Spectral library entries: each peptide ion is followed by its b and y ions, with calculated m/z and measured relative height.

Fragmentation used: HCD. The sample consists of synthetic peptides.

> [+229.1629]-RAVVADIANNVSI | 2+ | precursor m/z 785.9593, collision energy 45
Masse 132.102 Int. 3 [y1]
Masse 219.134 Int. 4 [y2]
Masse 386.271 Int. 6 [b1]
Masse 421.258 Int. 100 [b6++]
Masse 457.308 Int. 2 [b2]
Masse 477.800 Int. 12 [b7++]
Masse 513.319 Int. 13 [b8++]
Masse 556.377 Int. 3 [b3]
Masse 570.340 Int. 9 [b9++]
Masse 655.445 Int. 3 [b4]
Masse 726.482 Int. 3 [b5]
Masse 841.509 Int. 32 [b6]
Masse 954.593 Int. 4 [b7]
Masse 1025.630 Int. 3 [b8]
Masse 1139.673 Int. 2 [b9]

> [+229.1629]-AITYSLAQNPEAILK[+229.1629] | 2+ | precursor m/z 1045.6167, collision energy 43
Masse 301.207 Int. 100 [b1]
Masse 376.276 Int. 54 [y1]
Masse 414.291 Int. 54 [b2]
Masse 489.360 Int. 41 [y2]
Masse 515.339 Int. 48 [b3]
Masse 602.444 Int. 15 [y3]
Masse 673.481 Int. 12 [y4]
Masse 678.402 Int. 27 [b4]
Masse 765.434 Int. 47 [b5]
Masse 802.524 Int. 2 [y5]
Masse 878.518 Int. 19 [b6]
Masse 895.517 Int. 1 [y14++]
Masse 899.576 Int. 19 [y6]
Masse 949.556 Int. 16 [b7]
Masse 1013.619 Int. 3 [y7]
Masse 1077.614 Int. 7 [b8]
Masse 1141.678 Int. 1 [y8]
Masse 1191.657 Int. 5 [b9]
Masse 1212.715 Int. 1 [y9]

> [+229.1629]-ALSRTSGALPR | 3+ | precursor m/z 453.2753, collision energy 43
Masse 175.119 Int. 100 [y1]
Masse 272.172 Int. 71 [y2]
Masse 301.207 Int. 81 [b1]
Masse 329.216 Int. 19 [b4++]
Masse 351.201 Int. 2 [y7++]
Masse 379.740 Int. 2 [b5++]
Masse 385.256 Int. 24 [y3]
Masse 414.291 Int. 76 [b2]
Masse 423.256 Int. 3 [b6++]
Masse 429.251 Int. 5 [y8++]
Masse 451.766 Int. 44 [b7++]
Masse 456.293 Int. 27 [y4]
Masse 472.767 Int. 13 [y9++]
Masse 487.285 Int. 71 [b8++]
Masse 501.323 Int. 40 [b3]
Masse 513.314 Int. 76 [y5]
Masse 529.309 Int. 17 [y10++]
Masse 543.827 Int. 19 [b9++]
Masse 600.346 Int. 87 [y6]
Masse 701.394 Int. 44 [y7]
Masse 857.495 Int. 3 [y8]
Masse 902.526 Int. 17 [b7]
Masse 973.563 Int. 6 [b8]

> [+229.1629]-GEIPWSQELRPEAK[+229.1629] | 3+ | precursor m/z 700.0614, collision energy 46
Masse 287.192 Int. 18 [b1]
Masse 337.208 Int. 2 [y4++]
Masse 376.276 Int. 12 [y1]
Masse 416.234 Int. 100 [b2]
Masse 447.313 Int. 18 [y2]
Masse 471.800 Int. 3 [y6++]
Masse 529.318 Int. 49 [b3]
Masse 576.355 Int. 7 [y3]
Masse 626.371 Int. 5 [b4]
Masse 673.408 Int. 32 [y4]
Masse 812.450 Int. 10 [b5]
Masse 899.482 Int. 4 [b6]
Masse 942.593 Int. 2 [y6]
Masse 1027.541 Int. 2 [b7]
Masse 1156.584 Int. 1 [b8]
Masse 1269.668 Int. 1 [b9]
Masse 1286.727 Int. 2 [y9]
Masse 1569.859 Int. 3 [y11]

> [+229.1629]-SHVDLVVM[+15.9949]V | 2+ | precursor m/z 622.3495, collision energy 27
Masse 265.122 Int. 79 [y2]
Masse 334.682 Int. 9 [b4++]
Masse 364.190 Int. 47 [y3]
Masse 391.224 Int. 68 [b5++]
Masse 440.758 Int. 100 [b6++]
Masse 454.261 Int. 3 [b2]
Masse 463.258 Int. 3 [y4]
Masse 490.292 Int. 67 [b7++]
Masse 553.330 Int. 6 [b3]
Masse 563.810 Int. 82 [b8++]
Masse 576.343 Int. 2 [y5]
Masse 668.357 Int. 11 [b4]
Masse 781.441 Int. 23 [b5]
Masse 880.509 Int. 69 [b6]
Masse 979.577 Int. 52 [b7]

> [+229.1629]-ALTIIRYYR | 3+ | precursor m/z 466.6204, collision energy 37
Masse 175.119 Int. 36 [y1]
Masse 301.207 Int. 27 [b1]
Masse 329.177 Int. 2 [y4++]
Masse 338.182 Int. 10 [y2]
Masse 385.719 Int. 3 [y5++]
Masse 414.291 Int. 49 [b2]
Masse 442.261 Int. 3 [y6++]
Masse 449.308 Int. 21 [b6++]
Masse 492.785 Int. 7 [y7++]
Masse 501.246 Int. 38 [y3]
Masse 515.339 Int. 100 [b3]
Masse 530.839 Int. 5 [b7++]
Masse 549.327 Int. 22 [y8++]
Masse 612.371 Int. 12 [b8++]
Masse 628.423 Int. 40 [b4]
Masse 657.347 Int. 3 [y4]
Masse 741.507 Int. 7 [b5]
Masse 770.431 Int. 3 [y5]
Masse 883.515 Int. 3 [y6]
Masse 984.562 Int. 3 [y7]
Masse 1097.647 Int. 2 [y8]